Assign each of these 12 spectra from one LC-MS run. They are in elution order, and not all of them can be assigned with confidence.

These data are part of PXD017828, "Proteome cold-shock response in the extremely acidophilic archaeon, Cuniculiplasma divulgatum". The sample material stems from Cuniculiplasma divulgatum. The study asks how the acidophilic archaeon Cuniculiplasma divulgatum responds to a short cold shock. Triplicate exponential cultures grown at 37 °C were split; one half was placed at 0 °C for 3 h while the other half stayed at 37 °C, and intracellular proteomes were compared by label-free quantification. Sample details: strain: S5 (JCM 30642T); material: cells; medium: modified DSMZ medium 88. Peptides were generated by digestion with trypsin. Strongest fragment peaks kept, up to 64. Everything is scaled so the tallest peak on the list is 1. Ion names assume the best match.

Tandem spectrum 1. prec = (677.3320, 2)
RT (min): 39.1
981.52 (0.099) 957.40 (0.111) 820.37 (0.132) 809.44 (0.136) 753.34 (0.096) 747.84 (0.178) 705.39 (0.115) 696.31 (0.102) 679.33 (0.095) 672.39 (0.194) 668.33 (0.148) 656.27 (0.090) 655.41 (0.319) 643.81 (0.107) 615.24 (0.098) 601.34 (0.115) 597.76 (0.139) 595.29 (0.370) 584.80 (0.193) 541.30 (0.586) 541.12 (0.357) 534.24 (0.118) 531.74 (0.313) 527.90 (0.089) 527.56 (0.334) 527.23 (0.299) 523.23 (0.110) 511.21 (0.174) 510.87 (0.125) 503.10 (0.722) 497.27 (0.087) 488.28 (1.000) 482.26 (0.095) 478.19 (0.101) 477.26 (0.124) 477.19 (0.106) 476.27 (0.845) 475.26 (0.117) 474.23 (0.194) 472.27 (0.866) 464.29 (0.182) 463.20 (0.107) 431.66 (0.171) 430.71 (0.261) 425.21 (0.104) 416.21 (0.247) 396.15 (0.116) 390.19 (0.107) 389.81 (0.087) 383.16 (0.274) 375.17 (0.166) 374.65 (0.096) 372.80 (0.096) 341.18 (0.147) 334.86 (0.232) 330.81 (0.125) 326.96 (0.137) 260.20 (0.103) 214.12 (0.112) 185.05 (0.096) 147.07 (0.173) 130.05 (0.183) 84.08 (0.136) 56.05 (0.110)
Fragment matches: 260.20 [y2 +LK], 601.34 [y5 +FGH], 809.44 [y7 +HA], 981.52 [y9 +TA], 957.40 [b10], 482.26 [y9-H2O²⁺], 668.33 [precursor-H2O²⁺]
Peptide candidates:
1. ADGETAHAFGHLK - 0.75
2. none of these - 0.25

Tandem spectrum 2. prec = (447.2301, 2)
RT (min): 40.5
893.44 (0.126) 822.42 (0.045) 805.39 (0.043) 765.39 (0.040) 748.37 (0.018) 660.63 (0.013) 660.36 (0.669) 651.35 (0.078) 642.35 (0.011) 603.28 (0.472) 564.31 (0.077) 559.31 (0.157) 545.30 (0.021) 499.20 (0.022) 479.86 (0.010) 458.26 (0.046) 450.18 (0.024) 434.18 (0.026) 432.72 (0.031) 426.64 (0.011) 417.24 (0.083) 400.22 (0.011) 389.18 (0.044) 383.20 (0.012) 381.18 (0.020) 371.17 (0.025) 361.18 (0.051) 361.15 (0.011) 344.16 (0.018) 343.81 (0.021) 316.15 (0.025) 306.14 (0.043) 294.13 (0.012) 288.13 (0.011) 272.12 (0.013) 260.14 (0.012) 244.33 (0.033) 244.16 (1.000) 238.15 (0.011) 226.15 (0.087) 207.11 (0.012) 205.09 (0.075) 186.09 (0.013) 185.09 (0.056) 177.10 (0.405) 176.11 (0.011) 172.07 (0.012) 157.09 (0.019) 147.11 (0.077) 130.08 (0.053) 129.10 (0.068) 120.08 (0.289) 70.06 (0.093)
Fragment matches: 417.24 [y3 +IER], 564.31 [y4 +F], 651.35 [y5 +S], 765.39 [y6 +N], 383.20 [y6²⁺], 822.42 [y7 +G], 400.22 [y3-NH3], 748.37 [y6-NH3], 805.39 [y7-NH3], 893.44 [precursor]
Peptide candidates:
1. AGNSFIER - 0.90
Modified residues: none
Chemical formula: C38H60N12O13
Protein: Metalloendopeptidase (CSP5_0149, A0A1N5SAY5)

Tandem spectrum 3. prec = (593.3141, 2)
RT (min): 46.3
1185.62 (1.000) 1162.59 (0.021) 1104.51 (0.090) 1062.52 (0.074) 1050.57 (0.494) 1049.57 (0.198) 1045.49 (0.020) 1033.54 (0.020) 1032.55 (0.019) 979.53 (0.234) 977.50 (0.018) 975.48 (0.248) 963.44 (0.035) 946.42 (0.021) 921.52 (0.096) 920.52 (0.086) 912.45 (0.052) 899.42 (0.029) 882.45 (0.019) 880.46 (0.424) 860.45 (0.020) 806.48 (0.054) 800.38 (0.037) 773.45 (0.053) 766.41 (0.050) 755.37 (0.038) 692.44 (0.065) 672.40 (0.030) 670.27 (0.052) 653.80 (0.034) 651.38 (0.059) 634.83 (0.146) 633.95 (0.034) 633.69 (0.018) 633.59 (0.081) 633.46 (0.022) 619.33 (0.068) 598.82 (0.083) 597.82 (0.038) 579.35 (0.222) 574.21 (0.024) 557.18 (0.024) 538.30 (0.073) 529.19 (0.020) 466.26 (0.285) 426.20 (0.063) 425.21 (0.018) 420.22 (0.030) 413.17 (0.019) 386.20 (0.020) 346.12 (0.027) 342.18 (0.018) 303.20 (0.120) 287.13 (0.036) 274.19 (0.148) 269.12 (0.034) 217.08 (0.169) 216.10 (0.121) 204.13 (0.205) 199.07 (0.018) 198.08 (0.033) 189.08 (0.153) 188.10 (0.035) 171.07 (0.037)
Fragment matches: none made
Peptide candidates: none found

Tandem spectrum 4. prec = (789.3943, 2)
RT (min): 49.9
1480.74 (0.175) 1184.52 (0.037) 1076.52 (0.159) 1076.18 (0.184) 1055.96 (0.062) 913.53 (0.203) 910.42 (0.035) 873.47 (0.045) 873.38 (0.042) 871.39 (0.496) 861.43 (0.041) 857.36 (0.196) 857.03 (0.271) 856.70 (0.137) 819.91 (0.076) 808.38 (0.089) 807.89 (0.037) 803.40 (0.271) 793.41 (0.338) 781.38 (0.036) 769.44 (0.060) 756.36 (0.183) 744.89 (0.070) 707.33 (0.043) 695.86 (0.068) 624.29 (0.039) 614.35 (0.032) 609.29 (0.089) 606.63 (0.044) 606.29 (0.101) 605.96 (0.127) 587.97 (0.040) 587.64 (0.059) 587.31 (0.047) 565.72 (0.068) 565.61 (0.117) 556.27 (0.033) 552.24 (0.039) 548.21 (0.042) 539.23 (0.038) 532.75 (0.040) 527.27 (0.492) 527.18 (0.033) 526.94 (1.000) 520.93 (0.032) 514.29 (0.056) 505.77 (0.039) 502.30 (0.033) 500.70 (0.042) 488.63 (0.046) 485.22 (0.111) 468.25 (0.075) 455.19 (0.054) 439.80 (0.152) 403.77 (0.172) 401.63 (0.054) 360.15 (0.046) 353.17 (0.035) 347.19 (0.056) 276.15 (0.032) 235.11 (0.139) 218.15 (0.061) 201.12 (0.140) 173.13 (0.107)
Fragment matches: 218.15 [y2 +AK], 873.47 [y8], 505.77 [y9²⁺ +H], 1480.74 [y13], 455.19 [b4], 624.29 [b11²⁺], 201.12 [y2-NH3]
Peptide candidates:
1. PNENIHEIGDQIAK - 0.40
2. none of these - 0.60

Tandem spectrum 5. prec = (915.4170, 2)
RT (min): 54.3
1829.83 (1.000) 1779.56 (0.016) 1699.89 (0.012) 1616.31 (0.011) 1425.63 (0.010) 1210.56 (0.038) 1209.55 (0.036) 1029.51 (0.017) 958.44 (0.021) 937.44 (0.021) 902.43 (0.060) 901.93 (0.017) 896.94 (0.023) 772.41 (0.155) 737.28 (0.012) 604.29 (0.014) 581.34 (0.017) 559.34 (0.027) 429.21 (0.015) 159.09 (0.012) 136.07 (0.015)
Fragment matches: 737.28 [y6], 1209.55 [y10], 1425.63 [y12 +DT], 1829.83 [precursor], 1210.56 [y10+i]
Peptide candidates:
1. LGYADTPVYIC(cam)EN(deam)GEK - 0.50
2. none of these - 0.50

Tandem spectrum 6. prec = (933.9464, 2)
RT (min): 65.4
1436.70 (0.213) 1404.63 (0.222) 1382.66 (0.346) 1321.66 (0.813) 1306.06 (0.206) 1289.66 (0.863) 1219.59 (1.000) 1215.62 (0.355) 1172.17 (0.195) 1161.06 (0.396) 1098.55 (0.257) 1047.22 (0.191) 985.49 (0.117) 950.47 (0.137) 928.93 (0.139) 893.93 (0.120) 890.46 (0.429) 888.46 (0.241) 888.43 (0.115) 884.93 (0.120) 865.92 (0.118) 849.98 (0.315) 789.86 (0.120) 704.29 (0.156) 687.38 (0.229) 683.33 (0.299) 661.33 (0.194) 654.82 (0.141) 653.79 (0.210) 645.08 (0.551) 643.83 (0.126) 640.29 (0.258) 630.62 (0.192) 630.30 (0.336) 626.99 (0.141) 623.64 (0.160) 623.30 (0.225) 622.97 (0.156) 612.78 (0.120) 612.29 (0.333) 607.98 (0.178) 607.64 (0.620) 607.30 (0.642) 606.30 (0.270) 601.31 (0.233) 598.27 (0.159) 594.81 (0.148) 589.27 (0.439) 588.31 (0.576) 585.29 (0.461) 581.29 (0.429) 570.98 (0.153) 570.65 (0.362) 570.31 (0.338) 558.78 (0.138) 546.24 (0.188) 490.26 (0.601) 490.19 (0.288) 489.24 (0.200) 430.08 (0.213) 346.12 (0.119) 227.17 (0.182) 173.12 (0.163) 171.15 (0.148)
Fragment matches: 489.24 [y4], 588.31 [y5 +V], 687.38 [y6 +V], 1321.66 [y11], 661.33 [y11²⁺], 1436.70 [y12 +D], 546.24 [b5]
Peptide candidates:
1. SLTEDPENFFVVEANR - 0.80
2. none of these - 0.20

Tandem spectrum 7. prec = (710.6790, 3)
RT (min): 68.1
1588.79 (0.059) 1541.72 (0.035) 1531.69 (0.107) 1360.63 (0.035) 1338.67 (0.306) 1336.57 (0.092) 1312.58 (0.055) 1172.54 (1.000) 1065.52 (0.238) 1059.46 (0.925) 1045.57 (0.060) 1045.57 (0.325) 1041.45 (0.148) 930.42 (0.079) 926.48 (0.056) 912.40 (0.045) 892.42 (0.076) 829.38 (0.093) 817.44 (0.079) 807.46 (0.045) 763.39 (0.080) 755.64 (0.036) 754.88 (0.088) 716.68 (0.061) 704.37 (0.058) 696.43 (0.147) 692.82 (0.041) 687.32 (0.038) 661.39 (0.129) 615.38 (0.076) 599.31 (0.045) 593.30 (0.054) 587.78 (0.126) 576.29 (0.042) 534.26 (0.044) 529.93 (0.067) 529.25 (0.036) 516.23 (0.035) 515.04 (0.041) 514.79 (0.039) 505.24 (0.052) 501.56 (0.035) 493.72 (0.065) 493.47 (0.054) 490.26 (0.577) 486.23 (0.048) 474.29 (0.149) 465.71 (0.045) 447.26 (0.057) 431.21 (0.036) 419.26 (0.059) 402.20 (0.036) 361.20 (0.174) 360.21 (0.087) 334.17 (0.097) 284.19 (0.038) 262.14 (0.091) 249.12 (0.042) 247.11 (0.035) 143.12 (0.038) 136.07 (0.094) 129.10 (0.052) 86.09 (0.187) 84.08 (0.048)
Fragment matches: none made
Peptide candidates: unassigned

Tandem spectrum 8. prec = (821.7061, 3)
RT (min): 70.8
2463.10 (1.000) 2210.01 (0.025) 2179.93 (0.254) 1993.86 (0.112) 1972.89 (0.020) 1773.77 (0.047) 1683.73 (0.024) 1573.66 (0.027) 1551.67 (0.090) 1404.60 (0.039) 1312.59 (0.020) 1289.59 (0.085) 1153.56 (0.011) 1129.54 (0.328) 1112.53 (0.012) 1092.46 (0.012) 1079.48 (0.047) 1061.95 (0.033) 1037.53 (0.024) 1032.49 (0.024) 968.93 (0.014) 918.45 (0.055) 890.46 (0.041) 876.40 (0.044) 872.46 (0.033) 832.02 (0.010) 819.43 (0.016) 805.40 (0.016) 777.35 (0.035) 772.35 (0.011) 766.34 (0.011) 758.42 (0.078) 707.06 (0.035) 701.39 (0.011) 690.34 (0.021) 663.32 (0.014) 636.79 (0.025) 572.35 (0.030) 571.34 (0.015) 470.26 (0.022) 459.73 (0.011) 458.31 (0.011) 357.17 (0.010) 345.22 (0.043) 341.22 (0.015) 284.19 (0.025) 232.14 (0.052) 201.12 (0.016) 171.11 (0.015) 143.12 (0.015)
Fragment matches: 232.14 [y2 +GR], 345.22 [y3 +I], 458.31 [y4 +I], 572.35 [y5 +N], 701.39 [y6 +E], 758.42 [y7 +G], 918.45 [y8 +C(cam)], 459.73 [y8²⁺], 1032.49 [y9 +N], 1129.54 [y10 +P], 1289.59 [y11 +C(cam)], 1573.66 [y13 +FD(na)], 1773.77 [y15 +SI], 968.93 [y16²⁺ +Y], 1993.86 [y17 +G], 1061.95 [y18²⁺ +E], 2179.93 [y19 +G], 284.19 [b3 +GLI], 341.22 [b4 +G], 470.26 [b5 +E], 690.34 [b7 +GY], 890.46 [b9 +SI], 1037.53 [b10 +F], 1112.53 [y10-NH3], 872.46 [b9-H2O], 143.12 [a2], 2463.10 [precursor], 357.17 [internal ENI]
Peptide candidates:
1. GLIGEGYSIFDC(cam)PNC(cam)GENIIGR with a sodium ion in place of a proton (+21.982 Da) (unlocalised) - 0.90
Protein: Predicted Zn-ribbon RNA-binding protein with a function in translation (CPM_0373, A0A1N5SYQ5)

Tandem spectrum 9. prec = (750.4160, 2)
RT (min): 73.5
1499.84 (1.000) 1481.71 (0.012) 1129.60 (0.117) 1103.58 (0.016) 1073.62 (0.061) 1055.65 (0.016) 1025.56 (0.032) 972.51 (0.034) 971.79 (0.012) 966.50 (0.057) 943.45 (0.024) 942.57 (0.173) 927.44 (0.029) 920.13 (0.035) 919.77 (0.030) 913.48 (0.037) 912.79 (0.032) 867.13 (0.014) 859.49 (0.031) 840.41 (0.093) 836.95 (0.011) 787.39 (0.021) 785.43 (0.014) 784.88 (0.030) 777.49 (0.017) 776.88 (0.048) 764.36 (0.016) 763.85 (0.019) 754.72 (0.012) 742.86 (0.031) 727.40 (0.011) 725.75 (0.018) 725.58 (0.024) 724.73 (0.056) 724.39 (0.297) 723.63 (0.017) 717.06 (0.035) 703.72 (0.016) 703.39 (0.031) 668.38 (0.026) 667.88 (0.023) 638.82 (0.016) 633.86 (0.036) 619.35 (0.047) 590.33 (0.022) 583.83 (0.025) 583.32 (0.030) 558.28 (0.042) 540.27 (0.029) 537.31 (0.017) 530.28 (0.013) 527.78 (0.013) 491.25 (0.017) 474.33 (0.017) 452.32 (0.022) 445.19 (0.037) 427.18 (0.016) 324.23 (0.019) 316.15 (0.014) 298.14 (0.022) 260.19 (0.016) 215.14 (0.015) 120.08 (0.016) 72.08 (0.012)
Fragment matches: 491.25 [y4], 619.35 [y5 +K], 942.57 [y8 +PLL], 1055.65 [y9 +L], 316.15 [b3 +ESV], 445.19 [b4 +E], 558.28 [b5 +L], 667.88 [b12²⁺], 298.14 [b3-H2O], 427.18 [b4-H2O], 540.27 [b5-H2O], 530.28 [a5], 1499.84 [precursor], 668.38 [b12²⁺+i]
Peptide candidates:
1. ESVELPLLKPEVF - 0.80
2. none of these - 0.20

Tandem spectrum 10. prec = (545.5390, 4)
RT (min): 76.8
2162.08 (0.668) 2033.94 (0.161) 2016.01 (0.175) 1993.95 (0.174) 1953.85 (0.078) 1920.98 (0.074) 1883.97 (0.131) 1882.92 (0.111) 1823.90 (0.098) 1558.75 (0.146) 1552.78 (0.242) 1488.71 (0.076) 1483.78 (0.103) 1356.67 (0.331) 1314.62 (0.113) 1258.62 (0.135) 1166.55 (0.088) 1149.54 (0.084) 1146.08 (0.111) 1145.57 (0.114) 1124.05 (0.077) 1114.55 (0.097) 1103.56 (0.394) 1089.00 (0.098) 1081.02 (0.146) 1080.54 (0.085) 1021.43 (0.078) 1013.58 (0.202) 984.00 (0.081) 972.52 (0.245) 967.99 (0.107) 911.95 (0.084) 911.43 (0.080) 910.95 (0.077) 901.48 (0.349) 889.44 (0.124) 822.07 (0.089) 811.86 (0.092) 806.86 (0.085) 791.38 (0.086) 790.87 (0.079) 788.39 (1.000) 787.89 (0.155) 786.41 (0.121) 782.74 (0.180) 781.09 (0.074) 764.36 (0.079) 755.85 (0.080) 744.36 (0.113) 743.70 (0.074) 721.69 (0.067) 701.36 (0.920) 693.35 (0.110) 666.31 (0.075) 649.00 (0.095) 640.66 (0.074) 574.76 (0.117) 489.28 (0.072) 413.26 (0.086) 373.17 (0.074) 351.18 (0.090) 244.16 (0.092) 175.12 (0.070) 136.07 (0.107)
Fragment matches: none made
Peptide candidates: no reliable match

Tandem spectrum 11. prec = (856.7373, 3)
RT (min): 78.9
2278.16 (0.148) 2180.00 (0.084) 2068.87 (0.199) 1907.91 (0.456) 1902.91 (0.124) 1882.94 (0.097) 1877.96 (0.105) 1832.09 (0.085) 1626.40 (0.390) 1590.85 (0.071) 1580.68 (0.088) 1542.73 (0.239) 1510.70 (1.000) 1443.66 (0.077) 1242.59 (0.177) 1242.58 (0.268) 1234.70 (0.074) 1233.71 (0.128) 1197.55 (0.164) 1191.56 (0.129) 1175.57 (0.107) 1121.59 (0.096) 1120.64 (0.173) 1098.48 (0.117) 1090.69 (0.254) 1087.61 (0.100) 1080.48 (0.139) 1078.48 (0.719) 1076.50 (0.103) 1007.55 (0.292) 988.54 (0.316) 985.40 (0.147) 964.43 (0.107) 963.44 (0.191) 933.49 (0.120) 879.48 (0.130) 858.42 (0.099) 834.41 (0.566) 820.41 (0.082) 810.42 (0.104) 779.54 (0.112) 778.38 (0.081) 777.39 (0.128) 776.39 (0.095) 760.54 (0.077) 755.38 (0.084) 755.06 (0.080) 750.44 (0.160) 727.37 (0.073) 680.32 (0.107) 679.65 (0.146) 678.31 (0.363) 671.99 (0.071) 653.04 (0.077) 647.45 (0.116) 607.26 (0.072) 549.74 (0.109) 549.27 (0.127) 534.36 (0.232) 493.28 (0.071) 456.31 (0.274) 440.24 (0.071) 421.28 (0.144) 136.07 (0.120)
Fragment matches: 493.28 [y4], 858.42 [y7 +MAY], 1580.68 [y14], 776.39 [b7], 988.54 [b9 +VI], 1087.61 [b10 +V]
Peptide candidates:
1. YSPESVIVIVSNPADTMAYAFQK with a calcium ion in place of two protons (+37.947 Da) (unlocalised) - 0.40
2. none of these - 0.60

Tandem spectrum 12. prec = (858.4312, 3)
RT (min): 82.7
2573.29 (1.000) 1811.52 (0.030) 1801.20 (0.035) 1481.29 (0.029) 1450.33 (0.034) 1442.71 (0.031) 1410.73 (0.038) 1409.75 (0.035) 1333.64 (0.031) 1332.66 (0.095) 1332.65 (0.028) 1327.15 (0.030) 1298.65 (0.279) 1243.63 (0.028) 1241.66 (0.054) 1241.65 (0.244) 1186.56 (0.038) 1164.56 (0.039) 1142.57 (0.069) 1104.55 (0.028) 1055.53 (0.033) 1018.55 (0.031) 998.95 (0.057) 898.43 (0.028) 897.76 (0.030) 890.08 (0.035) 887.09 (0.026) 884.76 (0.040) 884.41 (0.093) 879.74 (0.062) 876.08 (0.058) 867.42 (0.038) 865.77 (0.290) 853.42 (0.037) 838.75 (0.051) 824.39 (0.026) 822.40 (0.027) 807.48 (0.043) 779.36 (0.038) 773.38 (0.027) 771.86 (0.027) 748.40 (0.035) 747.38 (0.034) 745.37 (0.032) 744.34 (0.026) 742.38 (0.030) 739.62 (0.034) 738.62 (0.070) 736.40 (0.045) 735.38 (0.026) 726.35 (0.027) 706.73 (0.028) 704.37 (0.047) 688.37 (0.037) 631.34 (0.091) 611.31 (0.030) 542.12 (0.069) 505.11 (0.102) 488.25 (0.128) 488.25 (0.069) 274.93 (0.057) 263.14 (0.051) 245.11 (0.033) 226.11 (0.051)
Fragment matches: 263.14 [y2 +IM], 488.25 [y4 +PQ], 853.42 [y7 +YTT], 1164.56 [y10 +PDV], 1332.65 [y12 +PA], 773.38 [y21³⁺], 631.34 [b6], 688.37 [b7 +G], 1142.57 [b11], 1241.65 [b12 +V], 1409.75 [b14 +PA], 2573.29 [precursor]
Peptide candidates:
1. AIADFIGPEIDVPAPDVYTTPQIM - 0.90
Modified residues: none
Chemical formula: C118H181N25O37S
Protein: Glutamate dehydrogenase (CPM_1207, A0A1N5V2F4)